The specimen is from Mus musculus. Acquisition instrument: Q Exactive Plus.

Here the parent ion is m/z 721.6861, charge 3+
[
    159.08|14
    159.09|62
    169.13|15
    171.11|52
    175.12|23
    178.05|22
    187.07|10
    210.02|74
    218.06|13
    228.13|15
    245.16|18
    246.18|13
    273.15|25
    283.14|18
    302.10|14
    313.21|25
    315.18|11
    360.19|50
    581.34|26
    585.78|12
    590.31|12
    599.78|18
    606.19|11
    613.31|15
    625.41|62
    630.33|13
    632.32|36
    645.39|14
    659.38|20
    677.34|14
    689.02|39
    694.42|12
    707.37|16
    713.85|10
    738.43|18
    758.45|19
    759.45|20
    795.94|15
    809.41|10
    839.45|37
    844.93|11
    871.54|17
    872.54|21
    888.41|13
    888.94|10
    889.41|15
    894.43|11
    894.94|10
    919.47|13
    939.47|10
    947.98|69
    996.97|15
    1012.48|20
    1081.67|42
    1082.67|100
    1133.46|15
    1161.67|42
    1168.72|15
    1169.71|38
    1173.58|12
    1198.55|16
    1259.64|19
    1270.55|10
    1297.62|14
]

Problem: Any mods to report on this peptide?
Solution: Yes, it carries carbamidomethylation on C4 and phosphorylation on S14.

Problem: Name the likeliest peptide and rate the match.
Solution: GLGC[+57.0215]SDWKPEAGLS[+79.9663]PPRKK 0.99

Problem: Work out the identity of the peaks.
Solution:
| m/z | ion |
|---|---|
| 159.09 | imm. W |
| 171.11 | b2 |
| 228.13 | b3 |
| 313.21 | y5^2 |
| 581.34 | y11-H3PO4^2 |
| 625.41 | y5 |
| 630.33 | y11^2 |
| 645.39 | y12-H3PO4^2 |
| 689.02 | precursor-H3PO4^3 |
| 738.43 | y13-H3PO4^2 |
| 795.94 | y14-H3PO4^2 |
| 839.45 | y15-H3PO4^2 |
| 844.93 | y14^2 |
| 919.47 | y16-H3PO4^2 |
| 947.98 | y17-H3PO4^2 |
| 996.97 | y17^2 |
| 1161.67 | y11-H3PO4 |
| 1259.64 | y11 |